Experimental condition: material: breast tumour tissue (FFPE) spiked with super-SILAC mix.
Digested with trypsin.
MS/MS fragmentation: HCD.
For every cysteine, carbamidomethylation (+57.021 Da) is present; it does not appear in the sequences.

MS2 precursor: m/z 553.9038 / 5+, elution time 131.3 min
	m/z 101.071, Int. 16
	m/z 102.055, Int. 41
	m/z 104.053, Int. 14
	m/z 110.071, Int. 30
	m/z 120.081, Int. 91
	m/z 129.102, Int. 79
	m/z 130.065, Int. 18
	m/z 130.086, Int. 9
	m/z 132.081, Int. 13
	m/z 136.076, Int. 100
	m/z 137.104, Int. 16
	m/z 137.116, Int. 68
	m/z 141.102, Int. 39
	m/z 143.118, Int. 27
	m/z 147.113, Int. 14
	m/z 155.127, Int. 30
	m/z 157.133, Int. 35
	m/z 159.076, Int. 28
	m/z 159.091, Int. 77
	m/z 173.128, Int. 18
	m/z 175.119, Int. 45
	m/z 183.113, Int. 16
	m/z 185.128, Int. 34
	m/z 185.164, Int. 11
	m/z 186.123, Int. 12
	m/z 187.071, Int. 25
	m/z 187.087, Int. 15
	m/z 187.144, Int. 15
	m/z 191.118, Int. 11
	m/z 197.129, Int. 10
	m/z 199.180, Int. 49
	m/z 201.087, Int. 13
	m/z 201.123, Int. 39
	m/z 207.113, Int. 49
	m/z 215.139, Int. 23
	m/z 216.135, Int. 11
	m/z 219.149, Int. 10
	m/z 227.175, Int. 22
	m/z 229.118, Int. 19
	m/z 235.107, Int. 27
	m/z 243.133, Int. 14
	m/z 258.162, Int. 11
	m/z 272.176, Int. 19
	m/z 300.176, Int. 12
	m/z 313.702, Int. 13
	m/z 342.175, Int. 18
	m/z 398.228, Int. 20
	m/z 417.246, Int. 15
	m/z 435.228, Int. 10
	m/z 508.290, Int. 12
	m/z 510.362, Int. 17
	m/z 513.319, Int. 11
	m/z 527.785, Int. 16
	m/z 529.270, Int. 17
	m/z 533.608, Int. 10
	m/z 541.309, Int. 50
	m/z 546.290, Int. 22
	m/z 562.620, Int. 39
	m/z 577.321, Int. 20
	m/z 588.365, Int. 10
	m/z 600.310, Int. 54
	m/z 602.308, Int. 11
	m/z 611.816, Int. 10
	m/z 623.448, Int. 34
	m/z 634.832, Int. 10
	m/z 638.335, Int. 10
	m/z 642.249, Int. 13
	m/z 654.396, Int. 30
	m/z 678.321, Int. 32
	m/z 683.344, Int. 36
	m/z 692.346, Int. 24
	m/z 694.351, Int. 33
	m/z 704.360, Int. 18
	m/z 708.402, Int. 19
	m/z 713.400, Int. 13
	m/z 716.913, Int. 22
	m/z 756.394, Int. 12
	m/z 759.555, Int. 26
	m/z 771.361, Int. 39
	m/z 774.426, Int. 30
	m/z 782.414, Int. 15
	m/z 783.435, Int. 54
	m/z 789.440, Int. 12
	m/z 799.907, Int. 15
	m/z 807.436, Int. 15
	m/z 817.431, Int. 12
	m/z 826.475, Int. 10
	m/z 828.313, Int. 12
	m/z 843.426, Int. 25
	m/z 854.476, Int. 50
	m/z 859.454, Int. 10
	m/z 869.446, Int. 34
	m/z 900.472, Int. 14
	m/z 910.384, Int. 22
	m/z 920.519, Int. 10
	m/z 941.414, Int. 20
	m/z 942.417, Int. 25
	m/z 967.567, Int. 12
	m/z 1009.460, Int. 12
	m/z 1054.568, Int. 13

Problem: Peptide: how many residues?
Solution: Its length is 25 residues.

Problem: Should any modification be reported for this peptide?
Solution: No modifications to list.

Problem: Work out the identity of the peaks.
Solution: {"y1": 175.119, "y3": 417.246, "y4": 546.290, "y5": 683.344, "y5++": 342.175, "y6": 782.414, "y7": 869.446, "y7++": 435.228, "y9": 1054.568, "y9++": 527.785, "y10++": 577.321, "y11++": 634.832, "y12++": 692.346, "y13++": 756.394, "y14++": 799.907, "y14+++": 533.608, "y15++": 843.426, "y15+++": 562.620, "y16+++": 600.310, "b2": 185.128, "b5": 541.309, "b6": 654.396, "b7": 783.435, "b8": 854.476, "b9": 967.567, "a2": 157.133, "a8": 826.475, "E immonium": 102.055, "H immonium": 110.071}

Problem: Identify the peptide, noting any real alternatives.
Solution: ALRAELEALLSSKDDVGKSVHELER 99%

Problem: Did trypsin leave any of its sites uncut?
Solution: 3 in total, after R3, K13 and K18.